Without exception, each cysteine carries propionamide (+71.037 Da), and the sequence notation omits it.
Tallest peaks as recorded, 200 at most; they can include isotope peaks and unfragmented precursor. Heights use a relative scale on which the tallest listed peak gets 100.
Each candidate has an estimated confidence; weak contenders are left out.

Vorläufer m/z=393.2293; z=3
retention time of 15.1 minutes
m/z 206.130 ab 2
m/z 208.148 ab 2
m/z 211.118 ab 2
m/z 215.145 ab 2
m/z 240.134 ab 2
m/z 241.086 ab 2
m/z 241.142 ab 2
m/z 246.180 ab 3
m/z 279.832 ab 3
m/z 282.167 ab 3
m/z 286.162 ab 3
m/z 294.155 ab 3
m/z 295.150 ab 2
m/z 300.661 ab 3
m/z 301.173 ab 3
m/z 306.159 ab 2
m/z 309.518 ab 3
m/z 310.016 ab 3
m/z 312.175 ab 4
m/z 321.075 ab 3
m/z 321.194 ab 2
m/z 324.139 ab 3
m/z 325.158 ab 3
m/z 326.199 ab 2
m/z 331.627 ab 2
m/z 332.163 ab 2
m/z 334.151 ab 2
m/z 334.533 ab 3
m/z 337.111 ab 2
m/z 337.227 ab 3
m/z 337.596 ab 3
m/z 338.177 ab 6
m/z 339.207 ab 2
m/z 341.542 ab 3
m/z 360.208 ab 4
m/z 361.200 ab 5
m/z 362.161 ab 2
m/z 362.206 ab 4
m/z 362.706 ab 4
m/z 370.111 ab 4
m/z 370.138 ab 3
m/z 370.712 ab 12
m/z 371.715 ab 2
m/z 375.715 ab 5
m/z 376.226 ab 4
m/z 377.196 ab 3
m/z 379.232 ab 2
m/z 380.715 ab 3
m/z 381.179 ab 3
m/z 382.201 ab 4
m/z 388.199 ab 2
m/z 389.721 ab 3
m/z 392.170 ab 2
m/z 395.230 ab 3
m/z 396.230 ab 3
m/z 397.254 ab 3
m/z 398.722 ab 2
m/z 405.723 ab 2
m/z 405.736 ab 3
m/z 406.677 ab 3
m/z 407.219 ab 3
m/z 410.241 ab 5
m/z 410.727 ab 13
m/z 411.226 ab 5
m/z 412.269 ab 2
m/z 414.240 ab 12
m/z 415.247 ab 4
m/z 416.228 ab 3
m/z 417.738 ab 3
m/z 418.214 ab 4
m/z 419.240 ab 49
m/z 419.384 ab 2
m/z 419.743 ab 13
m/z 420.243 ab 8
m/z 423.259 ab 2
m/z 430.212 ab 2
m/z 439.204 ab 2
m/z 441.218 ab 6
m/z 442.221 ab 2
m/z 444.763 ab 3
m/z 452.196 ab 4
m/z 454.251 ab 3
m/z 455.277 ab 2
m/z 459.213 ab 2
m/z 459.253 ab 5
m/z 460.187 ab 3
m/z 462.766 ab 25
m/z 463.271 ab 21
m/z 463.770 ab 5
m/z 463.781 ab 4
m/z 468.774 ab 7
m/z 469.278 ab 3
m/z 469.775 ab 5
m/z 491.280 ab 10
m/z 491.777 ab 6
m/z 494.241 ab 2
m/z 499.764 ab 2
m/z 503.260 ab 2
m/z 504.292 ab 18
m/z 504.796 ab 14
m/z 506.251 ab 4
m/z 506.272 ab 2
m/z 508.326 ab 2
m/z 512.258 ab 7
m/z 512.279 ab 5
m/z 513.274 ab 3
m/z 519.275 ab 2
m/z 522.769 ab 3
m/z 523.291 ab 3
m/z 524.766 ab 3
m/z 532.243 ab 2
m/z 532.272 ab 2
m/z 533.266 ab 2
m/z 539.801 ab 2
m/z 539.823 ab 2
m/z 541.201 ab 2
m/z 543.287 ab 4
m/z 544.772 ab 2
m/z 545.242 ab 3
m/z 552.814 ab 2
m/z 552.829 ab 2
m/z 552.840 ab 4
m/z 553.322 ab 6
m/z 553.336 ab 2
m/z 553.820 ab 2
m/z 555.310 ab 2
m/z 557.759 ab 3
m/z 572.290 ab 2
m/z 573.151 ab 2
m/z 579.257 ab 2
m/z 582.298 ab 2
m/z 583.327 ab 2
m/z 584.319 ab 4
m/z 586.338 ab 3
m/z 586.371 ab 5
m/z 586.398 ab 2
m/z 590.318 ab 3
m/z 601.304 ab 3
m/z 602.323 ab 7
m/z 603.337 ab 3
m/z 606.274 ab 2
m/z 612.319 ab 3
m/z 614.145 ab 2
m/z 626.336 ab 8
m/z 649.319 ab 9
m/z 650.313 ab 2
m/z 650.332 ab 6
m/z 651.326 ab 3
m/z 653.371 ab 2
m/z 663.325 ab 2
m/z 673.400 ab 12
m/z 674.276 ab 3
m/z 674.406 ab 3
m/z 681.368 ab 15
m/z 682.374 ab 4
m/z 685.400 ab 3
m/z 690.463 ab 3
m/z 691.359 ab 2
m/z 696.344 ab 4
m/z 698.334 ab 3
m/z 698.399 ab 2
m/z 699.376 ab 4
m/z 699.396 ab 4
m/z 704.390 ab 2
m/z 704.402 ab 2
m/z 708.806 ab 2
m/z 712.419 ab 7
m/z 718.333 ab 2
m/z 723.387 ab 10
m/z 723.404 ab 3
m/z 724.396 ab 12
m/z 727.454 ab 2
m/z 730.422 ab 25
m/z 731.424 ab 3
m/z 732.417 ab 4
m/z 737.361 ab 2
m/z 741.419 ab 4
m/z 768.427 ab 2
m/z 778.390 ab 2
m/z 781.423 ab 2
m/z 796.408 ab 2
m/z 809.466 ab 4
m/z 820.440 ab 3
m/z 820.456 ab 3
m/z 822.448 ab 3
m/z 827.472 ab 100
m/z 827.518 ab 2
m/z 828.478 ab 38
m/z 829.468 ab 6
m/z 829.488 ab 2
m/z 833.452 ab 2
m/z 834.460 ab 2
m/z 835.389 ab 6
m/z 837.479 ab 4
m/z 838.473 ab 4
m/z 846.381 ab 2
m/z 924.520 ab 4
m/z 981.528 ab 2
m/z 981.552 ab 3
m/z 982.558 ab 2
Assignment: VPGPPGSSRPVK
ID confidence: confident
Chemical formula: C52H88N16O15
Calculated mass: 1176.6615 Da
Error: +3.9 ppm
Protein match: Peptidyl-prolyl cis-trans isomerase FKBP8 (FKBP8, Q14318)
Species: Homo sapiens
Measured neutral mass: 1176.666 Da
Fragment annotation: {"246.18": "y2", "586.37": "y5", "673.40": "y6", "730.42": "y7", "827.47": "y8", "414.24": "y8²⁺", "924.52": "y9", "462.77": "y9²⁺", "981.55": "y10", "491.28": "y10²⁺", "539.80": "y11²⁺", "360.21": "y11³⁺", "712.42": "y7-H2O", "809.47": "y8-H2O", "405.72": "y8-NH3²⁺", "454.25": "y9-NH3²⁺", "582.30": "int(PPGSSR)", "463.27": "y9²⁺ 13C", "463.77": "y9²⁺ 13C2", "491.78": "y10²⁺ 13C", "674.41": "y6 13C", "731.42": "y7 13C", "828.48": "y8 13C", "829.49": "y8 13C2", "982.56": "y10 13C"}

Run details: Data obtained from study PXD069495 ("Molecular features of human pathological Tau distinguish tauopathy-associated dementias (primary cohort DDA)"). Sample source (organism): Homo sapiens. Sample conditions: material: cerebral cortex; clinical group: chronic traumatic encephalopathy; extract: sarkosyl-insoluble fraction. Protease: trypsin. Spectrometer: timsTOF Pro.